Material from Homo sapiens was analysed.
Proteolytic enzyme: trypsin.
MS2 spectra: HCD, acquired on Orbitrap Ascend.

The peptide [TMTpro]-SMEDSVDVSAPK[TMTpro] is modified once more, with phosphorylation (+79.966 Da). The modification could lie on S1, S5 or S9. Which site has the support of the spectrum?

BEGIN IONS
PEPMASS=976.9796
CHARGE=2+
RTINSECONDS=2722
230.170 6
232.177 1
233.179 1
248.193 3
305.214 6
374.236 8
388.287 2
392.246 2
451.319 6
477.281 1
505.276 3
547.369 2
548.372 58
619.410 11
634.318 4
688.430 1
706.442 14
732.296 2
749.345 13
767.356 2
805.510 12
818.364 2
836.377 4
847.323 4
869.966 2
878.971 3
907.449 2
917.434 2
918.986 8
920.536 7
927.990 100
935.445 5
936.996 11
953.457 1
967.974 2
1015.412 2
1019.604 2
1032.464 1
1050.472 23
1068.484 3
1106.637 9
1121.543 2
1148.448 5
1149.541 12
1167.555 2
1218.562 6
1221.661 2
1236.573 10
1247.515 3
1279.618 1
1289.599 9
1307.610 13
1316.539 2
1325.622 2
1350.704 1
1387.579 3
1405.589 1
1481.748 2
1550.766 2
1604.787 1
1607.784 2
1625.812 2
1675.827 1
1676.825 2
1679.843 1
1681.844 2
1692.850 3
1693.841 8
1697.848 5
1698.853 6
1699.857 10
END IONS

The peptide is [TMTpro]-S[Phospho]MEDSVDVSAPK[TMTpro]; the site is S1. S1 accounts for b4 at 847.323, y8 at 1106.637 and y9 at 1221.661, which S5 cannot do. The modification must be on S1, not on S9, to fit y4 at 706.442, y5 at 805.510 and y8 at 1106.637.

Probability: 99%
Peak assignments: y1 +K[TMTpro] at 451.319 | y2 +P at 548.372 | y3 +A at 619.410 | y4 +S at 706.442 | y5 +V at 805.510 | y6 +D at 920.536 | y7 +V at 1019.604 | y8 +S at 1106.637 | y9 +D at 1221.661 | y10 +E at 1350.704 | y11 +M at 1481.748 | b3 +[TMTpro]-S[Phospho]ME at 732.296 | b4 +D at 847.323 | b7 +SVD at 1148.448 | b8 +V at 1247.515 | b10 +SA at 1405.589 | y4-18 at 688.430 | b2-98 at 505.276 | b3-98 at 634.318 | b4-98 at 749.345 | b5-98 at 836.377 | b6-98 at 935.445 | b6-18 at 1015.412 | b7-98 at 1050.472 | b8-98 at 1149.541 | b9-98 at 1236.573 | b9-18 at 1316.539 | b10-98 at 1307.610 | b10-18 at 1387.579 | parent-98^2+ at 927.990 | parent-18^2+ at 967.974 | whole tag at 305.214